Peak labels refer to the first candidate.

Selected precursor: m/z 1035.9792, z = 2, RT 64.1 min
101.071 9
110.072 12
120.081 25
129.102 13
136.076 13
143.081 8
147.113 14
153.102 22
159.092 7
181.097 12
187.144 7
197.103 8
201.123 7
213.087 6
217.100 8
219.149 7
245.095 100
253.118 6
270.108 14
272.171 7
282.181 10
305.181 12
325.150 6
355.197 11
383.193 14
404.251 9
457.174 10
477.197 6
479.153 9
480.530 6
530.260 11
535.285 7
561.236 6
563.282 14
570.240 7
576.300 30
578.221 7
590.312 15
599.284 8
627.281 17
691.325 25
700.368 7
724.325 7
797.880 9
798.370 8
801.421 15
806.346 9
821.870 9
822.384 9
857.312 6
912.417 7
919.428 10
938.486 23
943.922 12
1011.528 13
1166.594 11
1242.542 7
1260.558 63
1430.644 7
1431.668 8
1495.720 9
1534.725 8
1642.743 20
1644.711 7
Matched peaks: 147.113 -> y1; 305.181 -> y3; 404.251 -> y4; 576.300 -> y6; 691.325 -> y7; 806.346 -> y8; 919.428 -> y9; 1260.558 -> y12; 1642.743 -> y16; 821.870 -> y16^2; 943.922 -> y18^2; 282.181 -> b3; 129.102 -> y1-H2O; 201.123 -> y2-NH3; 1242.542 -> y12-H2O; 1431.668 -> b14-CH4SO; 270.108 -> internal PDG; 383.193 -> internal PDGL; 457.174 -> internal PM(+15.99)PD; 570.240 -> internal PEDID; 627.281 -> internal PM(+15.99)PDGL
Interpretation: ALPM(+15.99)PDGLPEDIDN(+0.98)GDVSAK
Reliability: very strong
Not ruled out: n/a
Mods: oxidation on M4 and deamidation on N14
Formula: C87H139N21O35S
Calculated mass: 2069.9463 Da
Mass error: -1.2 ppm
Explained intensity: 39%
Bonds covered: 11 of 19
Protein: Eukaryotic translation elongation factor 2 (eEF2, P13060)
Species: Drosophila melanogaster
Order not fixed by the main ion series: A1-L2, P5-L8, P9-D11, G15-D16, S18-A19

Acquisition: This sample is of Drosophila melanogaster origin. Protease: trypsin. Instrument: Q Exactive; fragmentation: HCD.